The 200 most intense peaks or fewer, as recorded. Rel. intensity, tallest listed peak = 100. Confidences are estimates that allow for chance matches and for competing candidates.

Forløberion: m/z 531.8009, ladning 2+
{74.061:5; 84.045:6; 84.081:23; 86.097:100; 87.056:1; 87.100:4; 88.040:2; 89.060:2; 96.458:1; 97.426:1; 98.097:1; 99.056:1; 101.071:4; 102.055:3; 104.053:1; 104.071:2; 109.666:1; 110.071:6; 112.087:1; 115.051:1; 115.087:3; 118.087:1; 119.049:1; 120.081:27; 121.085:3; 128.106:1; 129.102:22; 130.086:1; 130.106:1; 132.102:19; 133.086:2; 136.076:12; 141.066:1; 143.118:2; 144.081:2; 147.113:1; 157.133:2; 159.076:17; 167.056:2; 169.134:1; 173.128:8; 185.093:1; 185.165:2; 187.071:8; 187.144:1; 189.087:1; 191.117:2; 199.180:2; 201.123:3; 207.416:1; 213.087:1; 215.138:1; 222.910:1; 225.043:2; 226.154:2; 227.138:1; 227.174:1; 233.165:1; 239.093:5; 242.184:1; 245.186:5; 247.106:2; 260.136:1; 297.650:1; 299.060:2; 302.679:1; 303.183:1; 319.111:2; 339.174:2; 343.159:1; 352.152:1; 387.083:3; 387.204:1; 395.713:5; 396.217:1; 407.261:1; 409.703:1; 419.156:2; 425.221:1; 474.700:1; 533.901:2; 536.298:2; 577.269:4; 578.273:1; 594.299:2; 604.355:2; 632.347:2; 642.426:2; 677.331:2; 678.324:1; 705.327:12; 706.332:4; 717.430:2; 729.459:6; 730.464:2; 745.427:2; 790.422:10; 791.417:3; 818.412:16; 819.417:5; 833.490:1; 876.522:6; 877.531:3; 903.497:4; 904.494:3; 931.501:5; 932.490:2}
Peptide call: DAFSRQLLI (99%)
Elemental formula: C48H79N13O14; Precursor error: +0.3 ppm; Explained intensity: 59%; From protein: Metalloendopeptidase OMA1, mitochondrial (OMA1, Q96E52); Organism: Homo sapiens; Observed mass: 1061.587 Da; Order not shown by the fragments: D1-A2
Ions assigned: immonium Q-NH3 = 84.045, immonium L/I = 86.097, immonium L/I+i = 87.100, a1 = 88.040, immonium Q = 101.071, immonium R-NH3 = 112.087, immonium F = 120.081, immonium F+i = 121.085, y1 = 132.102, a2 = 159.076, b2 = 187.071, y2-H2O = 227.174, y2 = 245.186, b7(2+) = 409.703, b5 = 577.269, b5+i = 578.273, y5 = 642.426, a6 = 677.331, b6 = 705.327, b6+i = 706.332, y6 = 729.459, y6+i = 730.464, a7 = 790.422, b7 = 818.412, b7+i = 819.417, y7 = 876.522, y7+i = 877.531, a8 = 903.497, a8+i = 904.494, b8 = 931.501

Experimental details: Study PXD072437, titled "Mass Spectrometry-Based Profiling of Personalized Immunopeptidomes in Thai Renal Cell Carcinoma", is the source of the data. The sample is from Homo sapiens. Recorded for this sample: material: kidney tumour tissue; clinical group: renal cell carcinoma; extract: HLA class I immunopeptides (W6/32 immunoprecipitation); fraction: 6. Protease: none. Measured on Q Exactive HF.